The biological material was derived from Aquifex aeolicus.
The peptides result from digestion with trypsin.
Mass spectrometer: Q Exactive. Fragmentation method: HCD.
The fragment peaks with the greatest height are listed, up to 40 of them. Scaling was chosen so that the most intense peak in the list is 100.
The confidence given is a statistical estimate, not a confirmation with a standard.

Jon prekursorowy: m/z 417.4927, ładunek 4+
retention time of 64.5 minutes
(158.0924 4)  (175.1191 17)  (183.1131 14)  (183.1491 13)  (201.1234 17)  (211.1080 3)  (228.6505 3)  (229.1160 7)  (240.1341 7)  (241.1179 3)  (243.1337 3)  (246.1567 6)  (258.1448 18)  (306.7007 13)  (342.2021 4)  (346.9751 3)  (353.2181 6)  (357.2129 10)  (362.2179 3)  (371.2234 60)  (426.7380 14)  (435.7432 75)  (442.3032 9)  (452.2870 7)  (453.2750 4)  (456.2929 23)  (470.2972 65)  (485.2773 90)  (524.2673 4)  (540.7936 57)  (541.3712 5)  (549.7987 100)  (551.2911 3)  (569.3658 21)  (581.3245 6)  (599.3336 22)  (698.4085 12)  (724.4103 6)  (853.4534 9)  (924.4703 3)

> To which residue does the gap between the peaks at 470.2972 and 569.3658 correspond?
A gap of 99.0686 fits valine (V), residue mass 99.0684.

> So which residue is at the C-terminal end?
Arginine, symbol R.

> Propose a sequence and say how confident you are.
KELVVEVEERPIAR
Assignment confidence: firm

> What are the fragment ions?
| m/z | ion |
|---|---|
| 549.7987 | y9^2+ |
| 485.2773 | y8^2+ |
| 435.7432 | y7^2+ |
| 470.2972 | b4 |
| 540.7936 | y9-H2O^2+ |
| 456.2929 | y4 |
| 599.3336 | y10^2+ |
| 569.3658 | b5 |
| 258.1448 | b2 |
| 201.1234 | int(VE-CO) |
| 175.1191 | y1 |
| 426.7380 | y7-H2O^2+ |
| 306.7007 | y5^2+ |
| 698.4085 | b6 |
| 853.4534 | y7-NH3 |
| 442.3032 | a4 |
| 229.1160 | int(VE) |
| 240.1341 | b2-H2O |
| 452.2870 | b4-H2O |
| 353.2181 | b3-H2O |
| 724.4103 | y6-NH3 |
| 246.1567 | y2 |
| 541.3712 | a5 |
| 158.0924 | y1-NH3 |
| 342.2021 | int(ELV) |
| 453.2750 | b4-NH3 |
| 243.1337 | int(EL) |
| 228.6505 | y4^2+ |
| 362.2179 | y6-H2O^2+ |
| 241.1179 | b2-NH3 |
| 211.1080 | int(VE-H2O) |